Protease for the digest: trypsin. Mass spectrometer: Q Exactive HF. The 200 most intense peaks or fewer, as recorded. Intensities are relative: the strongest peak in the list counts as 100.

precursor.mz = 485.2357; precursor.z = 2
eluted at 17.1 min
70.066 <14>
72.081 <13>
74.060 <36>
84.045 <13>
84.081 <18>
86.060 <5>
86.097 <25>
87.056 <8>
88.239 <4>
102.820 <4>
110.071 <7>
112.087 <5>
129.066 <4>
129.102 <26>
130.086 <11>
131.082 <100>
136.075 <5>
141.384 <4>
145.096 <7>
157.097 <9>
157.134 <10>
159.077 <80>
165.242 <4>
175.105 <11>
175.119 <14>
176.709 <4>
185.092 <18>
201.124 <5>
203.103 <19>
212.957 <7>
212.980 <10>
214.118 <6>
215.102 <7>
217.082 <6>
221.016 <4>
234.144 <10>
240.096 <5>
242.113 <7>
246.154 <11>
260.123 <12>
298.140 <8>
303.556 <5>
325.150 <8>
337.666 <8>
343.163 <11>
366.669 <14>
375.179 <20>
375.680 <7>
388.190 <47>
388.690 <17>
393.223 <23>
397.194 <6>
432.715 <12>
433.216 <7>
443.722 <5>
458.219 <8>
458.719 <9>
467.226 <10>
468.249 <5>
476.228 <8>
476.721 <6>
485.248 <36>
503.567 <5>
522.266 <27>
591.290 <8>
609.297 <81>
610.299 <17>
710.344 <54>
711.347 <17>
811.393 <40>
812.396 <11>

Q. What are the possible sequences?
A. SATTSEFAR 0.99

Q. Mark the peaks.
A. a2 131.082, y5 609.297, b2 159.077, y6 710.344, y7 811.393, immonium T 74.060, y4 522.266, y3 393.223, TT internal 203.103, TT-H2O internal 185.092, y6 iso1 711.347, y5 iso1 610.299, y1 175.119, immonium E-H2O 84.045, b3 260.123, y8-H2O++ 432.715, y2 246.154, y7 iso1 812.396, b4-H2O 343.163, TT-CO internal 175.105, y5-H2O 591.290, p-H2O++ 476.228, b3-H2O 242.113, y8-H2O++ iso1 433.216, y7-H2O++ 397.194, SE internal 217.082, p-NH3++ 476.721, immonium R-NH3 112.087

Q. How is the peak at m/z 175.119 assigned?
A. You are looking at y1 at m/z 175.119, which corresponds to the last residue (R), charge 1+.

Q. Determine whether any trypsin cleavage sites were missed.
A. None.

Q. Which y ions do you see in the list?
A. y1, y2, y3, y4, y5, y6 and y7.

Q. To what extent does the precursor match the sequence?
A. Using the theoretical m/z of 485.2354, one obtains an error of +0.5 ppm.